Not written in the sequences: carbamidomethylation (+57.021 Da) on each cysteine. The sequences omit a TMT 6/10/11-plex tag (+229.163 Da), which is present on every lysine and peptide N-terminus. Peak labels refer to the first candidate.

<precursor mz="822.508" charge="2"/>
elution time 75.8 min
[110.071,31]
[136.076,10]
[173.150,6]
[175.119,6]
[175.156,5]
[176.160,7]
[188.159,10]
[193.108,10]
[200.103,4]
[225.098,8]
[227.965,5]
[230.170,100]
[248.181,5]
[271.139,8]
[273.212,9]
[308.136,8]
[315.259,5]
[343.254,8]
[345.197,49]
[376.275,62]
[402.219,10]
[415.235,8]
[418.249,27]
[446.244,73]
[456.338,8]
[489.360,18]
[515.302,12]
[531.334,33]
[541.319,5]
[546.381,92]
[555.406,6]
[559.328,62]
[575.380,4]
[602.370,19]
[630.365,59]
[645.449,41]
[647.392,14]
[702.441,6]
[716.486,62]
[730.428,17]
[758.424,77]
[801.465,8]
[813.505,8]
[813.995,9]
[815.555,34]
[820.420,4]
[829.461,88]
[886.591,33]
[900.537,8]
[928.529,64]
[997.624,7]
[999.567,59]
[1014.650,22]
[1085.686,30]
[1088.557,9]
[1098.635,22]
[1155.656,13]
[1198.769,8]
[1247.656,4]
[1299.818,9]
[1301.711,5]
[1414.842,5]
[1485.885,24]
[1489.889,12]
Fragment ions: 376.28 y1, 489.36 y2, 546.38 y3, 645.45 y4, 716.49 y5, 815.56 y6, 886.59 y7, 1014.65 y8, 1085.69 y9, 1198.77 y10, 1299.82 y11, 345.20 b1, 446.24 b2, 559.33 b3, 630.37 b4, 758.42 b5, 829.46 b6, 928.53 b7, 999.57 b8, 1098.64 b9, 1155.66 b10, 997.62 y8-NH3, 541.32 b3-H2O, 418.25 a2, 531.33 a3, 602.37 a4, 730.43 a5, 801.47 a6, 900.54 a7, 813.51 precursor-H2O²⁺, 814.00 precursor-NH3²⁺, 200.10 int. AQ, 271.14 int. AQA, 230.17 cleaved tag
First choice: DTIAQAVAVGLK
Chance of being right: 0.99
Also possible: nothing close
Modifications: only the fixed ones
Formula: C68[13C]8H132N16[15N]2O21
Monoisotopic mass: 1643.0024 Da
Cleavages seen: 11 of 11
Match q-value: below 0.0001
Protein match: Trifunctional enzyme subunit alpha, mitochondrial (Mtpalpha, Q9V397)
Location: 532-543
Protein's organism: Drosophila melanogaster
Order not shown by the fragments: none

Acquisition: The sample under study is from Drosophila melanogaster. Peptides were generated by digestion with trypsin. Data were collected with HCD fragmentation on Orbitrap Fusion.